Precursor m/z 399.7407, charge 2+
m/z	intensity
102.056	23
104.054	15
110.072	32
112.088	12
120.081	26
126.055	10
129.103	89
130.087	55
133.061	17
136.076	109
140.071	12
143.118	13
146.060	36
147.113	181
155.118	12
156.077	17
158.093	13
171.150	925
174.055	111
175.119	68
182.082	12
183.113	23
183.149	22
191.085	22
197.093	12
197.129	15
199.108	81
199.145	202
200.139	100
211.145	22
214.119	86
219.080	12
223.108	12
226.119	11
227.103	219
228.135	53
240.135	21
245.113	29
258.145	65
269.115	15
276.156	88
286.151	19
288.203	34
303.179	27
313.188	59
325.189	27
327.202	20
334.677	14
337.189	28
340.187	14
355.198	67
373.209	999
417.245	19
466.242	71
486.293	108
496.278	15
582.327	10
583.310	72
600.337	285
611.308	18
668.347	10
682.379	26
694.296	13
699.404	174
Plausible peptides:
#1 VVNLPEK 0.99
Mods: none; Calculated monoisotopic mass: 797.4647 Da; Precursor mass error: +2.7 ppm; Explained intensity: 81%; Bonds covered: 6 of 6; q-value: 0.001; Termini: one end was not made by the enzyme
Peaks accounted for:
102.056	23	imm E
104.054	15	?
110.072	32	?
112.088	12	?
120.081	26	?
126.055	10	?
129.103	89	y1-H2O
130.087	55	y1-NH3
133.061	17	?
136.076	109	?
140.071	12	?
143.118	13	?
146.060	36	?
147.113	181	y1
155.118	12	?
156.077	17	?
158.093	13	?
171.150	925	a2
174.055	111	?
175.119	68	?
182.082	12	?
183.113	23	?
183.149	22	LP-CO internal
191.085	22	?
197.093	12	?
197.129	15	?
199.108	81	PE-CO internal
199.145	202	b2
200.139	100	NL-CO internal
211.145	22	LP internal
214.119	86	VN internal
219.080	12	?
223.108	12	?
226.119	11	?
227.103	219	PE internal
228.135	53	NL internal
240.135	21	?
245.113	29	?
258.145	65	y2-H2O
269.115	15	?
276.156	88	y2
286.151	19	?
288.203	34	?
303.179	27	?
313.188	59	b3
325.189	27	NLP internal
327.202	20	VNL internal
334.677	14	?
337.189	28	?
340.187	14	LPE internal
355.198	67	y3-H2O
373.209	999	y3
417.245	19	?
466.242	71	?
486.293	108	y4
496.278	15	?
582.327	10	y5-H2O
583.310	72	y5-NH3
600.337	285	y5
611.308	18	?
668.347	10	?
682.379	26	y6-NH3
694.296	13	?
699.404	174	y6

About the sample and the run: Protease: trypsin. Fragmentation by HCD; spectra measured on Q Exactive HF.